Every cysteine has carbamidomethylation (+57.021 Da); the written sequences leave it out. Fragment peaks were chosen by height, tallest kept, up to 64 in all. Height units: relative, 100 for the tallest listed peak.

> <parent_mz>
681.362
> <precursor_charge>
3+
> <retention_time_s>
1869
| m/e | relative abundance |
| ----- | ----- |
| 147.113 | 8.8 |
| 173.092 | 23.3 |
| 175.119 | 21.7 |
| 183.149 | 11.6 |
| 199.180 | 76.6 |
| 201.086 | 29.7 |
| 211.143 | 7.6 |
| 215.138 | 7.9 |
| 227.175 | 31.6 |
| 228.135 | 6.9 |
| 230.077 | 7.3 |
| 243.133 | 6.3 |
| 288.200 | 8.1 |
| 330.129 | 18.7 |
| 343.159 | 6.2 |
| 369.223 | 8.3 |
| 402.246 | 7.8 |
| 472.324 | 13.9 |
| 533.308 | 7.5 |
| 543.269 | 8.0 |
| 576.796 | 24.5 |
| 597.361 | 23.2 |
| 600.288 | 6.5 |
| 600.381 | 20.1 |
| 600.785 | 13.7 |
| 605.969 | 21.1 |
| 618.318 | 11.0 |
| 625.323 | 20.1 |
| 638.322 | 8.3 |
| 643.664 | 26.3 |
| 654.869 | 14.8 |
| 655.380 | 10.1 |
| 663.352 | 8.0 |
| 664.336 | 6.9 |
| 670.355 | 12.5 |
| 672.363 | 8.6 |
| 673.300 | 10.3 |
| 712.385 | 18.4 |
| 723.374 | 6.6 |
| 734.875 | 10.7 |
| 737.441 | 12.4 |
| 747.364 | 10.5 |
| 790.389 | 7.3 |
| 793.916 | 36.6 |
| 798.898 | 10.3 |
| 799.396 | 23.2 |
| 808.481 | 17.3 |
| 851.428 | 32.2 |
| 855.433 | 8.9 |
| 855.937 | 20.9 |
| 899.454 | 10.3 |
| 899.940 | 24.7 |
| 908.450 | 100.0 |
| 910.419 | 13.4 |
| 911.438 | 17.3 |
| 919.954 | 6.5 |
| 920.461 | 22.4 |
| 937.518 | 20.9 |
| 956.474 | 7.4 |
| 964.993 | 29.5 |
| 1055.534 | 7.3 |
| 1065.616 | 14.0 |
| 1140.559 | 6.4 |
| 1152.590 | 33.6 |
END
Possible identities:
- ILNDYDDKKEAHQALLR, probability 99%
Calculated monoisotopic mass: 2041.0593 Da
Bonds covered: 15 of 16
Neutral mass: 2041.064 Da
Order not fixed by the main ion series: A14-L15
Ion assignments: [(175.119, "y1"), (288.200, "y2"), (472.324, "y4"), (600.381, "y5"), (737.441, "y6"), (369.223, "y6^2"), (808.481, "y7"), (937.518, "y8"), (1065.616, "y9"), (533.308, "y9^2"), (597.361, "y10^2"), (654.869, "y11^2"), (712.385, "y12^2"), (793.916, "y13^2"), (851.428, "y14^2"), (908.450, "y15^2"), (605.969, "y15^3"), (964.993, "y16^2"), (643.664, "y16^3"), (227.175, "b2"), (899.454, "y15-H2O^2"), (899.940, "y15-NH3^2"), (956.474, "y16-NH3^2"), (199.180, "a2"), (173.092, "internal EA-CO"), (201.086, "internal EA"), (228.135, "internal LN"), (230.077, "internal ND"), (343.159, "internal LND")]

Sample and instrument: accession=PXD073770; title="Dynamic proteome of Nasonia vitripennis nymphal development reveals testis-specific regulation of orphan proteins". The sample is from Nasonia vitripennis. Protein digestion was performed with trypsin. Source instrument: Q Exactive HF.